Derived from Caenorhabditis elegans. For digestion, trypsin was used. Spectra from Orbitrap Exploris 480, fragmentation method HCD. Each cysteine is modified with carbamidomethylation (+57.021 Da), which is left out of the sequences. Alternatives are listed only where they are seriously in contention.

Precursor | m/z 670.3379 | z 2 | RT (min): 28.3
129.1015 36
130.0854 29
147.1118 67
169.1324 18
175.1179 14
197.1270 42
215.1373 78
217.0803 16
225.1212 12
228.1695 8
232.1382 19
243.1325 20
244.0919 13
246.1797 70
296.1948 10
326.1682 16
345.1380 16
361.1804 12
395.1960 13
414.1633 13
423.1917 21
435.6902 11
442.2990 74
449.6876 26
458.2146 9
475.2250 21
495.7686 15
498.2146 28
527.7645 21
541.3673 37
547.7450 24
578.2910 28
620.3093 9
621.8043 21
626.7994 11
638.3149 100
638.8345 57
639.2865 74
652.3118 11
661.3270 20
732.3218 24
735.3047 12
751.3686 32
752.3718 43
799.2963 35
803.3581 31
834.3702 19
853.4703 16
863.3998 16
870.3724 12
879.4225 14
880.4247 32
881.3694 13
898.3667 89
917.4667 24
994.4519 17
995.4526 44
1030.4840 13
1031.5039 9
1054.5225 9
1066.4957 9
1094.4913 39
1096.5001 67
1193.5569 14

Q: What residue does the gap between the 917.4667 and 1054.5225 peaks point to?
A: Measured gap 137.0558 versus residue mass 137.0589: a match to histidine (H).

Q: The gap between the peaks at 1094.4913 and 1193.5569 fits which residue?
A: With a residue mass of 99.0684, valine (V) matches the gap of 99.0656.

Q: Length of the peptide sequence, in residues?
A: Its length is 12 residues.

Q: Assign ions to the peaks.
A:
147.1118  y1 +K
246.1797  y2 +V
442.2990  y4 +PV
541.3673  y5 +V
917.4667  y8 +NM[+15.9949]D
1054.5225  y9 +H
527.7645  y9^2
578.2910  y10^2 +T
621.8043  y11^2 +S
423.1917  b4
799.2963  b7 +NM[+15.9949]D
898.3667  b8 +V
449.6876  b8^2
498.2146  b9^2 +P
1094.4913  b10 +V
547.7450  b10^2
1193.5569  b11 +V
129.1015  y1-H2O
130.0854  y1-NH3
228.1695  y2-H2O
853.4703  y8-CH4SO
495.7686  y9-CH4SO^2
735.3047  b7-CH4SO
834.3702  b8-CH4SO
1030.4840  b10-CH4SO
870.3724  a8
1066.4957  a10
661.3270  precursor-H2O^2
296.1948  VPV internal

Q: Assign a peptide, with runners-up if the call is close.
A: PSTHNM[+15.9949]DVPVVK (near certain)

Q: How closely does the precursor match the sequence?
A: By calculation the m/z is 670.3374, which means an error of +0.8 ppm.

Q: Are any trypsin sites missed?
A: No missed sites.